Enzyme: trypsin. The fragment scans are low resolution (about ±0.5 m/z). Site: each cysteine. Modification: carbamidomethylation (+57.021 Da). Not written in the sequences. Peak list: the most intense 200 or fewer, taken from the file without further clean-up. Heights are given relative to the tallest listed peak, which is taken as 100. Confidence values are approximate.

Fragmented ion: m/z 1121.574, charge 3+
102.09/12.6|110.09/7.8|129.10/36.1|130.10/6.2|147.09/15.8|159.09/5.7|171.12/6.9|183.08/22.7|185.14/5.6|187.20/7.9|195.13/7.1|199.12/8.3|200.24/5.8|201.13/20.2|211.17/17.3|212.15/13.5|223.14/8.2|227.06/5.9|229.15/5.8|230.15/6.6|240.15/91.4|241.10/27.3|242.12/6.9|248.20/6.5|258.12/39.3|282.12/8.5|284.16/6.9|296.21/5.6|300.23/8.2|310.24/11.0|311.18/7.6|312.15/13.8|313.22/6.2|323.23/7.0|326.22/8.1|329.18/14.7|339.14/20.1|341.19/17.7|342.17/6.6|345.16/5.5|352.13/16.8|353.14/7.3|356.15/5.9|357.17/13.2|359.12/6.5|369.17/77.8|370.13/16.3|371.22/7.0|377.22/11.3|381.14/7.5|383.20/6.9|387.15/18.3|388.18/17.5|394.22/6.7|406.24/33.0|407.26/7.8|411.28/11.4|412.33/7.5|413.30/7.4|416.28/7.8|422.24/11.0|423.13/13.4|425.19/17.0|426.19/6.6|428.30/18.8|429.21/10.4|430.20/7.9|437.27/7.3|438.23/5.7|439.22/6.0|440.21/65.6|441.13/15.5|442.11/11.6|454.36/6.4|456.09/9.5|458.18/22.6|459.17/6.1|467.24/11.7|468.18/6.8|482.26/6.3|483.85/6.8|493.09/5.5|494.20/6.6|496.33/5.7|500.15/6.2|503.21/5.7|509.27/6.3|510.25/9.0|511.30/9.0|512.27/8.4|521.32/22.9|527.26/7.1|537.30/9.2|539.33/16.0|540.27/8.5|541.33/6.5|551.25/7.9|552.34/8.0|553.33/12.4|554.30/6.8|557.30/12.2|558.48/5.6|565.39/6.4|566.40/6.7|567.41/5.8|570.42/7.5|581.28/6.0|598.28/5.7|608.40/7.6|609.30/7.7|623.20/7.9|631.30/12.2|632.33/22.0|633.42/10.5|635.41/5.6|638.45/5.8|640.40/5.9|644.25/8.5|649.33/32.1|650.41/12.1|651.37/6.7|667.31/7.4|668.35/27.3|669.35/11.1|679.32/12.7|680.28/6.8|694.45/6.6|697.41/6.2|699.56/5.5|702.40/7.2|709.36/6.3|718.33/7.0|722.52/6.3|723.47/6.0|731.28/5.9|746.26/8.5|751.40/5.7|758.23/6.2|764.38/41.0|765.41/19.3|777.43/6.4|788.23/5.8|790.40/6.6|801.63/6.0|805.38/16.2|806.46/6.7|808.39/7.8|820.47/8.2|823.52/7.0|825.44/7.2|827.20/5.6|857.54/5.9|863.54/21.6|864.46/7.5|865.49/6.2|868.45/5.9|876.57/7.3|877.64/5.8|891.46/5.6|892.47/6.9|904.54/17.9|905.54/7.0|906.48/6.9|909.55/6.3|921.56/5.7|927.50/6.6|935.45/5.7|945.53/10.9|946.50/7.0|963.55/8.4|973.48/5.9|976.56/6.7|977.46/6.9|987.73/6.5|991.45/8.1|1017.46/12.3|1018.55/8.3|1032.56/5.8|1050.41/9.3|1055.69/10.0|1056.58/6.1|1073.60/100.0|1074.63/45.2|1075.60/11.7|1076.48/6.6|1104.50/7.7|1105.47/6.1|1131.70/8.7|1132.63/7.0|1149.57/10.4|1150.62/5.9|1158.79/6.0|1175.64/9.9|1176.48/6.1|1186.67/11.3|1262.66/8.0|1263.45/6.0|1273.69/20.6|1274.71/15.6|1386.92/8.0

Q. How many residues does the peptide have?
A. It has 33 residues.

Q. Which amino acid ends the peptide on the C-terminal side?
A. That is lysine (K).

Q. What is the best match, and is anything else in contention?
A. EQEAVSASPIQQGGHSVISAISLPLVDQDGTTK, probability 0.99

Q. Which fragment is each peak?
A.
102.09: a1
110.09: imm(H)
129.10: y1-H2O
147.09: y1
240.15: b2-H2O
248.20: y2
258.12: b2
369.17: b3-H2O
387.15: b3
406.24: y4
407.26: y4 M+1
440.21: b4-H2O
458.18: b4
459.17: b4 M+1
521.32: y5
537.30: y10²⁺
557.30: b5
558.48: b5 M+1
631.30: y6-H2O
632.33: y6-NH3
633.42: y6-NH3 M+1
644.25: b6
649.33: y6
650.41: y6 M+1
764.38: y7
765.41: y7 M+1
863.54: y8
864.46: y8 M+1
976.56: y9
1073.60: y10
1074.63: y10 M+1
1186.67: y11
1273.69: y12
1274.71: y12 M+1

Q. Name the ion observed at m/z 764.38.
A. The ion observed at m/z 764.38 is y7. It represents the last 7 residues (DQDGTTK), charge 1+.